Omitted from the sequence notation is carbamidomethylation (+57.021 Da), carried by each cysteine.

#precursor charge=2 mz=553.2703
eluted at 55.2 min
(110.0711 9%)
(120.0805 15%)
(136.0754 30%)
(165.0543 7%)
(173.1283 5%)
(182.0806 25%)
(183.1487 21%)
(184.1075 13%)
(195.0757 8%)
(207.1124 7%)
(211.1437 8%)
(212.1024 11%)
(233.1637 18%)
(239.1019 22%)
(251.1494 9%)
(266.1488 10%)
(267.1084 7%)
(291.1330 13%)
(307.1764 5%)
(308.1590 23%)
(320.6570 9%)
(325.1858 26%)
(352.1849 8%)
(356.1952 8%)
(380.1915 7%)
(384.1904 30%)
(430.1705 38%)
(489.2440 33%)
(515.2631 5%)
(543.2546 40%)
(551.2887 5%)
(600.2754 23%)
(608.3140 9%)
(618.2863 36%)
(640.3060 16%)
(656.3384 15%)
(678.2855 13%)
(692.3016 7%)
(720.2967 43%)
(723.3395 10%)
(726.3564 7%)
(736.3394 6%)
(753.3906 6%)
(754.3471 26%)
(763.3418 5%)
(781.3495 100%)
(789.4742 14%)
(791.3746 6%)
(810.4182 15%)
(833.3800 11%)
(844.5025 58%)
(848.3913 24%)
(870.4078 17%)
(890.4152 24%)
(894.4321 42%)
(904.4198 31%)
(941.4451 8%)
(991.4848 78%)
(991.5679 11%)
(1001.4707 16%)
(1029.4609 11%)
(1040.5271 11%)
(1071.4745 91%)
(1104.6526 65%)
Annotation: 182.0806 is y_1+, 239.1019 is y_2+, 352.1849 is y_3+, 489.2440 is y_4+, 618.2863 is y_5+, 781.3495 is y_6+, 894.4321 is y_7+, 991.4848 is y_8+, 212.1024 is b_2+, 325.1858 is b_3+, 754.3471 is b_6+, 763.3418 is y_6-H2O+, 195.0757 is b_2-NH3+, 307.1764 is b_3-H2O+, 308.1590 is b_3-NH3+, 736.3394 is b_6-H2O+, 184.1075 is a_2+, 726.3564 is a_6+, 380.1915 is int. EHI, 430.1705 is int. YEH, 543.2546 is int. IYEH, 640.3060 is int. PIYEH, 753.3906 is int. PIYEHI, 110.0711 is H immonium, 136.0754 is Y immonium
Candidates:
1) NPIYEHIGY (confidence 0.99)
Elemental formula: C52H72N12O15
Precursor mass error: +1.8 ppm
Matched intensity: 47%
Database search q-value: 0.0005
Precursor neutral mass: 1104.526 Da
Order not fixed by the main ion series: none

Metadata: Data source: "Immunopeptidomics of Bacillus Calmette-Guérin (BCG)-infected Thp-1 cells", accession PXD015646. PMA-differentiated THP-1 cells infected with BCG-GFP; lysis, immunoprecipitation with W6/32 (HLA class I), acid elution, RP-HPLC cleanup into two pooled fractions (odd/even); nanoLC-MS/MS on Orbitrap Fusion Lumos, HCD, searched with no enzyme specificity. Conditions of this sample: organism: Homo sapiens infected with Mycobacterium bovis BCG; strain: THP-1; material: macrophage-like cells (PMA-differentiated); treatment: infection with BCG-GFP; extract: HLA class I-bound peptides (W6/32 immunoprecipitation); fraction: pooled odd HPLC fractions. Protease treatment was omitted before the peptides were measured. Which instrument? Orbitrap Fusion Lumos.